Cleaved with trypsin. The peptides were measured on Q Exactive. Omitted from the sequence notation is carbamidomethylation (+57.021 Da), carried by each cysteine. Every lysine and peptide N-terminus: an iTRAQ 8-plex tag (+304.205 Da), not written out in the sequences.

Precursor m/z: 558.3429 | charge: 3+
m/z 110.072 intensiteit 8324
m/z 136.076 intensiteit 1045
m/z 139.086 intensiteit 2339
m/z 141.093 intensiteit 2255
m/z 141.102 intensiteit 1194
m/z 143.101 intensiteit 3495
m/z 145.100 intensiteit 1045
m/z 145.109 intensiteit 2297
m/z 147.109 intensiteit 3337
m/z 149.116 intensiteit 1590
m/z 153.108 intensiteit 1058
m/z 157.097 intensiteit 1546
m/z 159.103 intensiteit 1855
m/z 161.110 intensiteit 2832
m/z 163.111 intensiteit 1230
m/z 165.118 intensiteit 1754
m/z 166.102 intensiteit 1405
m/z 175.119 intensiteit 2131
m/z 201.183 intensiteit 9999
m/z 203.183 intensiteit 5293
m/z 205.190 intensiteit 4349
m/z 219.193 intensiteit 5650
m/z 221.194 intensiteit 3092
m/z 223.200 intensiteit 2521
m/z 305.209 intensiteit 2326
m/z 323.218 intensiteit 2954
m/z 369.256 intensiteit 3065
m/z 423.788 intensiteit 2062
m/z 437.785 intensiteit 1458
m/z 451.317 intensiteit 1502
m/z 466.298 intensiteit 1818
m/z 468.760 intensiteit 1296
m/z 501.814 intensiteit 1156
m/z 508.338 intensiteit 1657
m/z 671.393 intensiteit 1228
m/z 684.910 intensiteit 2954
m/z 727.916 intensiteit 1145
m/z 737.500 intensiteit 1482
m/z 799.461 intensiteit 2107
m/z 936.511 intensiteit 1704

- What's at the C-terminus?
  Lysine (K)

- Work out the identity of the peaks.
  * 451.317 = y(1)
* 508.338 = y(2)
* 671.393 = y(3)
* 799.461 = y(5)
* 936.511 = y(6)
* 468.760 = y(6)^2
* 737.500 = b(1)
* 369.256 = b(1)^2
* 437.785 = b(2)^2
* 466.298 = b(3)^2
* 501.814 = b(4)^2
* 110.072 = imm(H)
* 136.076 = imm(Y)
* 305.209 = cleaved tag

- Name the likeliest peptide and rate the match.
  KHGAYGK (almost certain)

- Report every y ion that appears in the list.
  y1, y2, y3, y5 and y6.